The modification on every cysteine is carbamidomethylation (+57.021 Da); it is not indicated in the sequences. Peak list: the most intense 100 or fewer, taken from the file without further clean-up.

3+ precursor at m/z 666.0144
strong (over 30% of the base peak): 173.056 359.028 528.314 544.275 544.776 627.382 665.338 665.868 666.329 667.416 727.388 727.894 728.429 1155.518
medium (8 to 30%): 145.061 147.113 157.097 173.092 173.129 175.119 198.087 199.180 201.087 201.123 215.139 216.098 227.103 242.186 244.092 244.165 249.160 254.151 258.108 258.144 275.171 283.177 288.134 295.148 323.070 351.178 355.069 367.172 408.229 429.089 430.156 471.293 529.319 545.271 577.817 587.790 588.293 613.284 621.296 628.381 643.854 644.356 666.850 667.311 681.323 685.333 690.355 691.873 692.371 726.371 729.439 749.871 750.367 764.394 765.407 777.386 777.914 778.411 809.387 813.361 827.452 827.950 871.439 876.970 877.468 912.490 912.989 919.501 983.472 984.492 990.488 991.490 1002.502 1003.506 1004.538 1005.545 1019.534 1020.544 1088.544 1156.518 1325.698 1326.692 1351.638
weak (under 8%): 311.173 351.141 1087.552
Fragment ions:
- y1, 147.113
- y2, 275.171
- y4, 471.293
- y5, 528.314
- y6, 627.382
- y7, 728.429
- y12, 1325.698
- y16++, 876.970
- y17++, 912.490
- b1, 173.056
- b2, 244.092
- b4, 430.156
- b10, 1155.518
- b12++, 685.333
- y2-NH3, 258.144
- b12-H2O, 1351.638
- a1, 145.061
- a2, 216.098
- int(VGP), 254.151
- int(AGE), 258.108
- y5 isotope, 529.319
- y6 isotope, 628.381
- y16++ isotope, 877.468
- y17++ isotope, 912.989
- b10 isotope, 1156.518
- y12 isotope, 1326.692
Match: [+43.0058]-EAGELKPEEEITVGPVQK
Reliability: 99%
Cleavages seen: 11 of 17
Taxon: Homo sapiens
Precursor neutral mass: 1995.021 Da
Order taken from the database: G3-E4, L5-K6, P7-E10, P15-V16

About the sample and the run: Origin (species): Homo sapiens. The sample: strain: U2OS; treatment: hydroxyurea; time: 24 h; extract: His10-SUMO-2 conjugate purification (denaturing). The protease used was trypsin. MS2 fragmentation method: HCD.